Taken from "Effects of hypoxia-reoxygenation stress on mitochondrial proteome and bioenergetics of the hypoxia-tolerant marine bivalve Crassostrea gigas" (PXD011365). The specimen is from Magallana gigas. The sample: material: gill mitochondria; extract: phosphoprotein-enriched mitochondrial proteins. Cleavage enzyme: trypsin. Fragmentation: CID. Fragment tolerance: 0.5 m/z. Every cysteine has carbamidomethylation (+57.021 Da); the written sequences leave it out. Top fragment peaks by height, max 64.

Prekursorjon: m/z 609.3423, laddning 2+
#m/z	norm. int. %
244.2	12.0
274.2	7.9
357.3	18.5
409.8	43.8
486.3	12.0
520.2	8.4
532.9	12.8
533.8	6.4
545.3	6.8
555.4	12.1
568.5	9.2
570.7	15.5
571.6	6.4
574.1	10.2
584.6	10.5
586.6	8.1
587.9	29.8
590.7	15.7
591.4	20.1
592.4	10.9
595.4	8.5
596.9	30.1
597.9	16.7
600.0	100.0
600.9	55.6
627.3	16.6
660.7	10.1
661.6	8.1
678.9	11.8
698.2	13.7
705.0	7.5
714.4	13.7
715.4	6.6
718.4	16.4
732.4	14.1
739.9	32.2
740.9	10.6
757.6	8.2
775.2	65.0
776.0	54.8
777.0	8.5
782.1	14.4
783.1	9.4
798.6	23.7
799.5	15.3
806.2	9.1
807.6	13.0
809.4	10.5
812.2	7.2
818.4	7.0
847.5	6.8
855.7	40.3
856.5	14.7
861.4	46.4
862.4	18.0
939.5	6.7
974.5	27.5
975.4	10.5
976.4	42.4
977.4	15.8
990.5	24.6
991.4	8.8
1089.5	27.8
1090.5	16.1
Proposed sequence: KIDFVEELPK
Assignment confidence: very high
Other contenders: none found
Modified residues: none | Theoretical neutral mass: 1216.6703 Da | Share of listed intensity explained: 32% | Backbone bonds with an ion: 6 of 9 | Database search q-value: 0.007
Fragment matches:
mz,ion
244.2,y2
486.3,y4
714.4,y6
861.4,y7
976.4,y8
1089.5,y9
545.3,y9++
732.4,b6
974.5,b8
357.3,y3 or b3
600.0,precursor-H2O++
862.4,y7 isotope
975.4,b8 isotope
977.4,y8 isotope
1090.5,y9 isotope